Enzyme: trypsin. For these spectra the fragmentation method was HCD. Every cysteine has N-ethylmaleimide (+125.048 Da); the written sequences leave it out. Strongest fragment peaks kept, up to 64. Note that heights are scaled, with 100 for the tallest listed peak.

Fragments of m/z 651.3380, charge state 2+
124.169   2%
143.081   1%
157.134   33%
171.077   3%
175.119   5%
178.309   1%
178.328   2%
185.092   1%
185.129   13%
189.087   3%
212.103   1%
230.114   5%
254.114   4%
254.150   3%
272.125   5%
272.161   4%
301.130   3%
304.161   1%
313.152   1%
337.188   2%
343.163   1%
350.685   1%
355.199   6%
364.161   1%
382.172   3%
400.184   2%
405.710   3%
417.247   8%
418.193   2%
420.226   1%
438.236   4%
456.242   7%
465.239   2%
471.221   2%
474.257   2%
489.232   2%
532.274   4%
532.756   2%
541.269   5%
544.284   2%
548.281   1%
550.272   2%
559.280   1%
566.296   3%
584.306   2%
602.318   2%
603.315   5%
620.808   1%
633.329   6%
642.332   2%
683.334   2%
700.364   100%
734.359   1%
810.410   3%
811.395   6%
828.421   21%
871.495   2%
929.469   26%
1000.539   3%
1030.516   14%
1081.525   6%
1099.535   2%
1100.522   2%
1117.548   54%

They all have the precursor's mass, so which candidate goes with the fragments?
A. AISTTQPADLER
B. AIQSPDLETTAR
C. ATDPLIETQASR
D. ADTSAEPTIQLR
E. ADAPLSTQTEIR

Answer: A, AISTTQPADLER. Ion types: b and y; matched: 17 for A, 4 for B, 1 for C, 1 for D and 3 for E.

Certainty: secure, 99%
Peak annotations:
- 700.364: y6
- 1117.548: y10
- 157.134: a2
- 929.469: y8
- 828.421: y7
- 1030.516: y9
- 185.129: b2
- 417.247: y3
- 456.242: b5-H2O
- 811.395: y7-NH3
- 355.199: b4-H2O
- 230.114: int TQ
- 175.119: y1
- 603.315: y5
- 272.161: b3
- 532.274: y4
- 189.087: int ST
- 810.410: y7-H2O
- 171.077: int ST-H2O
- 405.710: y7-H2O^2
- 254.150: b3-H2O
- 418.193: int STTQ
- 602.318: b6
- 1100.522: y10-NH3
- 465.239: y8^2
- 550.272: y10-H2O^2
- 1099.535: y10-H2O
- 683.334: y6-NH3
- 474.257: b5
- 642.332: prec-H2O^2
- 584.306: b6-H2O
- 212.103: int TQ-H2O
- 350.685: y6^2
- 304.161: y2
- 559.280: y10^2